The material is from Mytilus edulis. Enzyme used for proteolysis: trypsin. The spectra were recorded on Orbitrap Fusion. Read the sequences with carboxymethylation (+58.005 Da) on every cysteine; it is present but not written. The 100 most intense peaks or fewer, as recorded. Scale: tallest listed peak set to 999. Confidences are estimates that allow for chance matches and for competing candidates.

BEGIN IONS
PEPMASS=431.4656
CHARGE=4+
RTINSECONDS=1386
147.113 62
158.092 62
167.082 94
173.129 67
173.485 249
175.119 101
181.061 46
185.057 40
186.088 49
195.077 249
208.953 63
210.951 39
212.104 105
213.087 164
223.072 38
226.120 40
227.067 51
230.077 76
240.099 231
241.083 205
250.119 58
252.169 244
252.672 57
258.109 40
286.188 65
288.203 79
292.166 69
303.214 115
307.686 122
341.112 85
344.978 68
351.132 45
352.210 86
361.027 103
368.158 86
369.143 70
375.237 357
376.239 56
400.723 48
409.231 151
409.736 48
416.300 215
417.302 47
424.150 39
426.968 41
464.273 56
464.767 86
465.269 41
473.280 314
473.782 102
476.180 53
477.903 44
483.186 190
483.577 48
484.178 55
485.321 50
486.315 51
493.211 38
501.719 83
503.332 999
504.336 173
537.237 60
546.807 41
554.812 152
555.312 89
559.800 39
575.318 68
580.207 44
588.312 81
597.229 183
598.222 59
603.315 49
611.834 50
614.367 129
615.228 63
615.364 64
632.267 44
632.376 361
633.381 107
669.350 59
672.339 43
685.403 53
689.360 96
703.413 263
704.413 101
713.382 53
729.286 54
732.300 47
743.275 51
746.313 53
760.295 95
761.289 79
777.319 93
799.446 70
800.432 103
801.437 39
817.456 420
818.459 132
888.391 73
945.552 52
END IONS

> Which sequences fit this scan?
QEQDNYKNAESLRK - confident

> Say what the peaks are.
[(147.113, "y1"), (158.092, "internal NA-CO"), (186.088, "internal NA"), (230.077, "internal DN"), (240.099, "b2-H2O"), (241.083, "b2-NH3"), (252.169, "y4++"), (252.672, "y4++ 13C"), (258.109, "b2"), (286.188, "y2-NH3"), (292.166, "internal YK"), (303.214, "y2"), (307.686, "y5-H2O++"), (352.210, "y6++"), (368.158, "b3-H2O"), (369.143, "b3-NH3"), (400.723, "y7-NH3++"), (409.231, "y7++"), (409.736, "y7++ 13C"), (416.300, "y3"), (417.302, "y3 13C"), (426.968, "p-H2O++++"), (464.273, "y8-H2O++"), (464.767, "y8-NH3++"), (465.269, "y8-NH3++ 13C"), (473.280, "y8++"), (473.782, "y8++ 13C"), (483.186, "b4-H2O"), (485.321, "y4-H2O"), (501.719, "b8-H2O++"), (503.332, "y4"), (504.336, "y4 13C"), (537.237, "b9-H2O++"), (554.812, "y9++"), (555.312, "y9++ 13C"), (597.229, "b5-H2O"), (603.315, "y10-NH3++"), (611.834, "y10++"), (614.367, "y5-H2O"), (632.376, "y5"), (633.381, "y5 13C"), (669.350, "y11++"), (685.403, "y6-H2O"), (703.413, "y6"), (704.413, "y6 13C"), (760.295, "b6-H2O"), (799.446, "y7-H2O"), (800.432, "y7-NH3"), (801.437, "y7-NH3 13C"), (817.456, "y7"), (818.459, "y7 13C"), (888.391, "b7-H2O"), (945.552, "y8")]

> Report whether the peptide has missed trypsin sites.
2, on the C-terminal side of K7 and R13.

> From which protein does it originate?
Paramyosin (MEDL_24660, A0A8S3RM96), residues 698 to 711.